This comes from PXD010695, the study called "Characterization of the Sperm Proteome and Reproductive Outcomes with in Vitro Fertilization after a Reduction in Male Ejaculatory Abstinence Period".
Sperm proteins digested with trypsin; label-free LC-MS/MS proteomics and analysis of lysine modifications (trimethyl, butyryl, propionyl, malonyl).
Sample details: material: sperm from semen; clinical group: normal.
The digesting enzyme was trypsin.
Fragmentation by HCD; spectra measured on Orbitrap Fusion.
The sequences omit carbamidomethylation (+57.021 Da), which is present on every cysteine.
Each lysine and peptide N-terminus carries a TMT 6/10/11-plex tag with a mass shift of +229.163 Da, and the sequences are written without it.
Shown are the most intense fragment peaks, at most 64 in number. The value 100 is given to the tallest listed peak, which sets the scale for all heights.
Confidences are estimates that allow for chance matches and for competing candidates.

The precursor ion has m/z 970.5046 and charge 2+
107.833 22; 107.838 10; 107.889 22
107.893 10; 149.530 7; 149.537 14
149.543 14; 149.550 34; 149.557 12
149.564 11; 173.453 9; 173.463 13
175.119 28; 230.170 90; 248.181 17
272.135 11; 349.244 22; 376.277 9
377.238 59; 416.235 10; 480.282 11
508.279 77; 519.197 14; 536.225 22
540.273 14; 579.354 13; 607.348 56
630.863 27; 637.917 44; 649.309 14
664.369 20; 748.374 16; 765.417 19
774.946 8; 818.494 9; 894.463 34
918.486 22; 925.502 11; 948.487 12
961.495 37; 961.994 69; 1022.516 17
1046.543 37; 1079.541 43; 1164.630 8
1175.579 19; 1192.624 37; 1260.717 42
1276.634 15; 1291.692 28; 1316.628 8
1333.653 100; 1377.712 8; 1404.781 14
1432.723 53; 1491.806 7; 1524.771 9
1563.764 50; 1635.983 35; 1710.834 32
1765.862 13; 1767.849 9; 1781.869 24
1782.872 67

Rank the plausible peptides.
FMVGTEQGIVISCNR
Certainty: 99%

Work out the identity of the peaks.
175.12  y1+
230.17  intact tag
272.14  y2-NH3+
349.24  a1+
377.24  b1+
480.28  a2+
508.28  b2+
519.20  y4-NH3+
536.23  y4+
579.35  a3+
607.35  b3+
649.31  y5+
664.37  b4+
748.37  y6+
765.42  b5+
894.46  b6+
918.49  y8+
961.50  precursor-H2O++
961.99  precursor-NH3++
1022.52  b7+
1046.54  y9+
1079.54  b8+
1164.63  a9+
1175.58  y10+
1192.62  b9+
1276.63  y11+
1291.69  b10+
1316.63  y12-NH3+
1333.65  y12+
1404.78  b11+
1432.72  y13+
1491.81  b12+
1563.76  y14+

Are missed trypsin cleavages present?
The peptide contains none.

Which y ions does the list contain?
y1, y4, y5, y6, y8, y9, y10, y11, y12, y13 and y14.

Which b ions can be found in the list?
b1, b2, b3, b4, b5, b6, b7, b8, b9, b10, b11 and b12.